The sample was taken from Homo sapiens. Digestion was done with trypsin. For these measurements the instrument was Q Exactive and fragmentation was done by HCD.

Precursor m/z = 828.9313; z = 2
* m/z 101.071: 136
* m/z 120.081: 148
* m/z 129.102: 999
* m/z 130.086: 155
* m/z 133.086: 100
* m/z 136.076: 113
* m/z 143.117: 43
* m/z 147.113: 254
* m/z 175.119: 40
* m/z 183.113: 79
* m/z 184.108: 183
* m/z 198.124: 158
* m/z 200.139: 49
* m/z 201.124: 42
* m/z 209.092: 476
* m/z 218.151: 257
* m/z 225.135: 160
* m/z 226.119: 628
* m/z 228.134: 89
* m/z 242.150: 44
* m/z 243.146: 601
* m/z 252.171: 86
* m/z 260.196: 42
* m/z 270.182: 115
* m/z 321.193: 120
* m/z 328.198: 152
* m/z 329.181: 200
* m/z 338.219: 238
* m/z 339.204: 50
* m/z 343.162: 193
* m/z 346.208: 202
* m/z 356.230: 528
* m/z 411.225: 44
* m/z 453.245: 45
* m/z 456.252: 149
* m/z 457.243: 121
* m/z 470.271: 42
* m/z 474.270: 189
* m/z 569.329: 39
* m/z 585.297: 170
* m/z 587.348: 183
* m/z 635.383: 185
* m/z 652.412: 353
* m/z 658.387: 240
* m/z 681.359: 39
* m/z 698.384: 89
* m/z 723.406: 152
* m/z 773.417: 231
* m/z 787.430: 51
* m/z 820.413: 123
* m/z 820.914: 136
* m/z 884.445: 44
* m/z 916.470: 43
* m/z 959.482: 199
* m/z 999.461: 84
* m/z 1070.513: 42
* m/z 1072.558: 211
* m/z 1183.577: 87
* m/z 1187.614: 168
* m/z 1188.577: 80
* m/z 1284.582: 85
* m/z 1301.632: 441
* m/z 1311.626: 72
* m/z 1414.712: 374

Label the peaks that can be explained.
immonium Q = 101.071, y1-H2O = 129.102, y1-NH3 = 130.086, y1 = 147.113, y2-H2O = 200.139, y2-NH3 = 201.124, y2 = 218.151, b2-H2O = 225.135, b2-NH3 = 226.119, internal LN = 228.134, internal LQ = 242.150, b2 = 243.146, y3-H2O = 328.198, y3-NH3 = 329.181, b3-H2O = 338.219, b3-NH3 = 339.204, internal LND = 343.162, y3 = 346.208, b3 = 356.230, b4-NH3 = 453.245, y4-NH3 = 457.243, b4 = 470.271, y4 = 474.270, b5 = 585.297, y5 = 587.348, y6 = 658.387, b6-NH3 = 681.359, b6 = 698.384, y7 = 773.417, precursor-NH3^2 = 820.413, precursor-NH3^2 M+1 = 820.914, b7 = 884.445, y8 = 959.482, b8 = 999.461, b9 = 1070.513, y9 = 1072.558, b10 = 1183.577, y11 = 1301.632, y12 = 1414.712

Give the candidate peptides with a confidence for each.
NKLNDLE[Carbamidomethyl]DALQQAK [0.90]

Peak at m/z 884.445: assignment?
The m/z 884.445 peak is b7, meaning the first 7 residues (NKLNDLE), charge 1+.

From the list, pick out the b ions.
b2, b3, b4, b5, b6, b7, b8, b9 and b10.

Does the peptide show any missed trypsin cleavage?
1: after K2.

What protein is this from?
Keratin, type II cytoskeletal 1 (KRT1, P04264), residues 442 to 455.